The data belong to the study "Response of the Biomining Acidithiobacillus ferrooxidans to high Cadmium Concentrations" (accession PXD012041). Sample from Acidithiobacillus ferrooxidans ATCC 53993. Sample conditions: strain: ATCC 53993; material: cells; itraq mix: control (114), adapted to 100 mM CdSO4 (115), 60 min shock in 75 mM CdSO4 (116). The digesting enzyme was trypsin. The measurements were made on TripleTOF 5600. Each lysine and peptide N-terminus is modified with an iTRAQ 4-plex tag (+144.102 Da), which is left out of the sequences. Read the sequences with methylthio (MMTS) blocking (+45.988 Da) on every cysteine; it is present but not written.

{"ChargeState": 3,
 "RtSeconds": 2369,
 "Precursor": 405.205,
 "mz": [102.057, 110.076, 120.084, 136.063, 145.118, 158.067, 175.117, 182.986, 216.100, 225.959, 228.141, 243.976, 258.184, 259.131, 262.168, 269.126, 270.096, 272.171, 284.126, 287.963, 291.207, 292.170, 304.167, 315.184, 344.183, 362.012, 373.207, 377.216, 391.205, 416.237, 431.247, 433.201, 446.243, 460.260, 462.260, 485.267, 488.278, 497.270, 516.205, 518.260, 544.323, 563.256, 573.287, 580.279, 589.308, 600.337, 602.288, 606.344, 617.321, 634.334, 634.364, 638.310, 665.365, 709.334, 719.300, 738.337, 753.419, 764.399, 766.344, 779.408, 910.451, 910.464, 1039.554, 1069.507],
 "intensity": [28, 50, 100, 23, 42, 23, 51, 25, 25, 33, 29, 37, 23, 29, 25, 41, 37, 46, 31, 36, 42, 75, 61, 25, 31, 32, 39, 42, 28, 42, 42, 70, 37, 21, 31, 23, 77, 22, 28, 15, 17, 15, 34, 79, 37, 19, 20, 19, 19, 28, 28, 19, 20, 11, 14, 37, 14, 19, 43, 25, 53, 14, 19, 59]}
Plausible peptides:
1. FRGEFEER, 0.99
PTMs: only the fixed ones; Elemental formula: C51[13C]3H80N15[15N]O16; Theoretical neutral mass: 1212.6009 Da; Cleavages seen: 5 of 7; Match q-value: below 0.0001; From protein: Chaperone protein ClpB (clpB, A0A2W1KKW6); Order taken from the database: F1-R2, G3-E4
Marked peaks: 120.084 = Imm-F, 175.117 = y1+, 304.167 = y2+, 391.205 = b5++, 431.247 = b2-NH3+, 433.201 = y3+, 488.278 = b3-NH3+, 563.256 = y4-NH3+, 580.279 = y4+, 606.344 = a4+, 617.321 = b4-NH3+, 634.334 = b4+, 764.399 = b5-NH3+, 766.344 = y6+, 910.451 = b6+